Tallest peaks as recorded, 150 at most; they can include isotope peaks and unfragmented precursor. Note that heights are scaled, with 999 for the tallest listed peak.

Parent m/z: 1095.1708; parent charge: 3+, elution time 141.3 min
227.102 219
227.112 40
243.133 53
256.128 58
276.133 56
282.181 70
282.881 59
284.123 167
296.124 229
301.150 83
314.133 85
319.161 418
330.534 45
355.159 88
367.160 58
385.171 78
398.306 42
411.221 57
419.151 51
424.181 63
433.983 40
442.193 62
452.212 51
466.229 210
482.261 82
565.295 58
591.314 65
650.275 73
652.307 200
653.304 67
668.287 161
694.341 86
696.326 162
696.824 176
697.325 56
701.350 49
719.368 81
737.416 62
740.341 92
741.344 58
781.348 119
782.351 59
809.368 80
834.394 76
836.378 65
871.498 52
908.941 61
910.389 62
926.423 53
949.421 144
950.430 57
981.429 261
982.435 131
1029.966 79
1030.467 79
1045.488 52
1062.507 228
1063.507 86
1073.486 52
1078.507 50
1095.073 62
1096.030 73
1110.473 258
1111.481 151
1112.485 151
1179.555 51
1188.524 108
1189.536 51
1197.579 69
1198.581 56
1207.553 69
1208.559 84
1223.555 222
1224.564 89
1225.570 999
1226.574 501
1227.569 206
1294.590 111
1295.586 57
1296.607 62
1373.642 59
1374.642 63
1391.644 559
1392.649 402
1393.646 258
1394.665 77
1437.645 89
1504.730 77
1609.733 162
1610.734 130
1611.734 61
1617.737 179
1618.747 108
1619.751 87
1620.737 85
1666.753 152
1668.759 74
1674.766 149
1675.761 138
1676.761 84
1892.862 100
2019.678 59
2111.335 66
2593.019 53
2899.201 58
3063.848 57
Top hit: KSDLFQDDLYPDTAGPEPALEAEEWFDGK
Probability correct: 99%
Modified residues: none
Theoretical neutral mass: 3282.4881 Da
Cleavages seen: 19 of 28
Taxon: Sparus aurata
Neutral mass: 3282.491 Da
Fragment ions: 1225.570 is b10, 1391.644 is y12, 1226.574 is b10 13C, 319.161 is y3, 1392.649 is y12 13C, 981.429 is y8, 1393.646 is y12 13C2, 1110.473 is y9, 1062.507 is b9, 1223.555 is y10, 227.102 is PE internal, 466.229 is y4, 1227.569 is b10 13C2, 652.307 is y5, 1617.737 is y14, 696.824 is y12²⁺ 13C, 284.123 is GPE internal, 1609.733 is b14, 696.326 is y12²⁺, 1666.753 is b15, 1112.485 is y9 13C2, 1111.481 is y9 13C, 1674.766 is y15, 949.421 is b8, 1675.761 is y15 13C, 982.435 is y8 13C, 1610.734 is b14 13C, 781.348 is y6, 1294.590 is y11, 1618.747 is y14 13C, 1892.862 is b17, 1224.564 is y10 13C, 1437.645 is b12, 355.159 is AGPE internal, 1619.751 is y14 13C2, 1063.507 is b9 13C, 314.133 is b3-NH3, 1208.559 is b10-H2O 13C, 1676.761 is y15 13C2, 301.150 is y3-H2O, 482.261 is PALEA internal, 719.368 is b6, 809.368 is y14²⁺, 1029.966 is y19²⁺, 1030.467 is y19²⁺ 13C, 385.171 is PDTA internal, 834.394 is b7, 282.181 is PAL internal, 1197.579 is a10, 1207.553 is b10-H2O, 653.304 is y5 13C, 591.314 is b5, 1374.642 is y12-H2O 13C, 442.193 is PDTAG internal, 910.389 is y7, 1611.734 is b14 13C2, 1373.642 is y12-H2O, 782.351 is y6 13C, 1295.586 is y11 13C, 950.430 is b8 13C, 411.221 is EPAL internal, 697.325 is y12²⁺ 13C2, 1198.581 is a10 13C, 276.133 is FQ internal, 243.133 is LE internal, 1045.488 is b9-NH3, 1078.507 is b20-H2O²⁺

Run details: The sample originates from Sparus aurata. Experimental condition: material: skin mucus; treatment: hypoxia. Proteolysis: trypsin. MS/MS acquired on Q Exactive.